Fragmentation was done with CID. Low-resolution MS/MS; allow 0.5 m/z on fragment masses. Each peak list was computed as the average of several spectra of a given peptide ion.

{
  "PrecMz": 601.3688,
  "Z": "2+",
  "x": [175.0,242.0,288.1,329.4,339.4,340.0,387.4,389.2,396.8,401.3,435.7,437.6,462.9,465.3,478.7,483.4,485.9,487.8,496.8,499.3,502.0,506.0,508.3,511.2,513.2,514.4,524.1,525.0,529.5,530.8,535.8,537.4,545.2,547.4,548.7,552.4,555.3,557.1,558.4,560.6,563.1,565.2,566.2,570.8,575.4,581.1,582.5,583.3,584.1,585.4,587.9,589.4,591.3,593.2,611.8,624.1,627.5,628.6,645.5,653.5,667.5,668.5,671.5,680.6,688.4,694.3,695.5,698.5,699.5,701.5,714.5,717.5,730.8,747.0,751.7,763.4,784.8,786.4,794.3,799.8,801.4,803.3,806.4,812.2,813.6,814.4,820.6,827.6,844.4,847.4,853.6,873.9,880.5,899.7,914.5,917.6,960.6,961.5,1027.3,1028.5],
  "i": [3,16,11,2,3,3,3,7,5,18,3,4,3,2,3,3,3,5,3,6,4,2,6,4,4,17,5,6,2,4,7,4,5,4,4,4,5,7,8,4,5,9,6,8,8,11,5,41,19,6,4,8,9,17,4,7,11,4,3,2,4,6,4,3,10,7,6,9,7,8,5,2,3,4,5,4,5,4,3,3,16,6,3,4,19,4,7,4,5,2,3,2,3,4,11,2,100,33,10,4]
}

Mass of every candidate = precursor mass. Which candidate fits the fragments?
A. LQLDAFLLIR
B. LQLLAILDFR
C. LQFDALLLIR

C, peptide LQFDALLLIR.

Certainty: 99%
Peak identities:
mz,ion
288.1,y2
401.3,y3
514.4,y4
627.5,y5
698.5,y6
813.6,y7
960.6,y8
389.2,b3
575.4,b5
688.4,b6
801.4,b7
914.5,b8
593.2,precursor-NH3++
628.6,y5 isotope
814.4,y7 isotope
961.5,y8 isotope